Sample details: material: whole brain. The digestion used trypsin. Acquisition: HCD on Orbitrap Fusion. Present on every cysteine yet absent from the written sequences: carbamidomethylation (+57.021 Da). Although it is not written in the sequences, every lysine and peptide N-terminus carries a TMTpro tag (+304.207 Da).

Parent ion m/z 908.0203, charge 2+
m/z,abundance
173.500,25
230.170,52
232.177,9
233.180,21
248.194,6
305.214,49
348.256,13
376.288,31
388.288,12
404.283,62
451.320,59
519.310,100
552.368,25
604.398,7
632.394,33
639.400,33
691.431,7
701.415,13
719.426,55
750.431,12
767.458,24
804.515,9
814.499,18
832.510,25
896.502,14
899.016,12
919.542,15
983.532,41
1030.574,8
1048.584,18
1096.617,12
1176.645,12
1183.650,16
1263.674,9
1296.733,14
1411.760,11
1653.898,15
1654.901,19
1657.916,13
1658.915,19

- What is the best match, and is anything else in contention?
  1) VDLSISEQSTK | 99%

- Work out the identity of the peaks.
  451.32 is y1+, 552.37 is y2+, 639.40 is y3+, 767.46 is y4+, 896.50 is y5+, 983.53 is y6+, 1096.62 is y7+, 1183.65 is y8+, 1296.73 is y9+, 1411.76 is y10+, 404.28 is b1+, 519.31 is b2+, 632.39 is b3+, 719.43 is b4+, 832.51 is b5+, 919.54 is b6+, 1048.58 is b7+, 1176.65 is b8+, 1263.67 is b9+, 750.43 is y4-NH3+, 701.42 is b4-H2O+, 814.50 is b5-H2O+, 1030.57 is b7-H2O+, 376.29 is a1+, 604.40 is a3+, 691.43 is a4+, 804.52 is a5+, 899.02 is parent-H2O++, 305.21 is tag ion

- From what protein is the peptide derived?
  Protein FAM81A (Fam81a, D4A7T8), residues 186 to 196.

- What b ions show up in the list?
  b1, b2, b3, b4, b5, b6, b7, b8 and b9.

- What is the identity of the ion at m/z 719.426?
  The ion at m/z 719.426 is b4+, corresponding to the first 4 residues (VDLS), charge 1+.

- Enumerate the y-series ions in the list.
  y1, y2, y3, y4, y5, y6, y7, y8, y9 and y10.